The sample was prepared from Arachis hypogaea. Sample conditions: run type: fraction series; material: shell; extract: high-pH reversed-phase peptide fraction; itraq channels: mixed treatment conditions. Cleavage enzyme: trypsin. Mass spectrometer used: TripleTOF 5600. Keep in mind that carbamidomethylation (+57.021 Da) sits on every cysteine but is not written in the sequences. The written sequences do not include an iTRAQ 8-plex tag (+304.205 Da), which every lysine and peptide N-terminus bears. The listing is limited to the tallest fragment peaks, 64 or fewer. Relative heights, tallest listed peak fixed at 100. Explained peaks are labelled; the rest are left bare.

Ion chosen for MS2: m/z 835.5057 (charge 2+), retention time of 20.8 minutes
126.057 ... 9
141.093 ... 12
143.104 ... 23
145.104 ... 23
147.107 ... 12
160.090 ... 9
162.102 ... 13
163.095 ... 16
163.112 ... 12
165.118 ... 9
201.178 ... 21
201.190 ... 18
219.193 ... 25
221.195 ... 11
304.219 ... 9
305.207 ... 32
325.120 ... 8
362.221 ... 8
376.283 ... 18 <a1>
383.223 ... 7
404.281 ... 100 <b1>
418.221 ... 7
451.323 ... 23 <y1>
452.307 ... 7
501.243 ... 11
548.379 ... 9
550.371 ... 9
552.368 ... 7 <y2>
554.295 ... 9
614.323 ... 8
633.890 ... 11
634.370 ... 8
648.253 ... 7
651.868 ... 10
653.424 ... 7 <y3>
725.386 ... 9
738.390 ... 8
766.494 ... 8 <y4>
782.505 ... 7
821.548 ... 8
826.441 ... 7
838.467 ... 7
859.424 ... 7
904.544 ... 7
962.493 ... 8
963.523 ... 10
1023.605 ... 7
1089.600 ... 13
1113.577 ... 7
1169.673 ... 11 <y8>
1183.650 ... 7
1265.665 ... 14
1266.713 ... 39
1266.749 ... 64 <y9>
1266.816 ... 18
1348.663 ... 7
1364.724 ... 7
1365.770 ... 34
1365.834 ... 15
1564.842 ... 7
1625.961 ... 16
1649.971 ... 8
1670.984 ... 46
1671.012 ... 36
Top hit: VPFGAQITTK (0.99)
Molecular formula: C63[13C]14H128N18[15N]2O20
Theoretical neutral mass: 1669.0024 Da
Backbone bonds with an ion: 6 of 9
Neutral mass: 1668.997 Da